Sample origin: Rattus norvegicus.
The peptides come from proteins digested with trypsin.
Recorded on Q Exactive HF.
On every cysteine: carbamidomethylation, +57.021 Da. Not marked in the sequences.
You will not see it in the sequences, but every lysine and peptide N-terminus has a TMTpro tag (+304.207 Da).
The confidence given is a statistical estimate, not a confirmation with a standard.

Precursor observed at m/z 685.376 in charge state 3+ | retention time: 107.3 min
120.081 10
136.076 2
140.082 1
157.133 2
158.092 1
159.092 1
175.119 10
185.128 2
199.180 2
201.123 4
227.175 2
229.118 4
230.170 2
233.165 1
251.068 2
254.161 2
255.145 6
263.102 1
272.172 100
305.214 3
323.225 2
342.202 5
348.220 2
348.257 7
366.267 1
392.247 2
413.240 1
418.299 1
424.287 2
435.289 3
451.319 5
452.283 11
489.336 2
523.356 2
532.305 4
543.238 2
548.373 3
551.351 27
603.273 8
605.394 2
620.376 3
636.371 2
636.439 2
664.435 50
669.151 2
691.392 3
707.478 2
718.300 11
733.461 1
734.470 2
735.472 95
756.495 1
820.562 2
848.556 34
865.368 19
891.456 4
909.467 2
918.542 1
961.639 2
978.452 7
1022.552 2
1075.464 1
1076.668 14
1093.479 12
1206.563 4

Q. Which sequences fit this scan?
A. FVLALLDLFDSEDPR
P(correct): 99%

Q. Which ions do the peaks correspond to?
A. 175.119 = y1+, 272.172 = y2+, 603.273 = y5+, 718.300 = y6+, 865.368 = y7+, 978.452 = y8+, 1093.479 = y9+, 1206.563 = y10+, 452.283 = b1+, 551.351 = b2+, 664.435 = b3+, 735.472 = b4+, 848.556 = b5+, 961.639 = b6+, 1076.668 = b7+, 158.092 = y1-NH3+, 254.161 = y2-H2O+, 255.145 = y2-NH3+, 1075.464 = y9-H2O+, 424.287 = a1+, 523.356 = a2+, 636.439 = a3+, 707.478 = a4+, 820.562 = a5+, 157.133 = int LA-CO, 185.128 = int LA, 199.180 = int LL-CO, 201.123 = int LD-CO, 227.175 = int LL, 229.118 = int LD, 263.102 = int FD, 342.202 = int LLD, 413.240 = int ALLD, 120.081 = F immonium, 305.214 = tag ion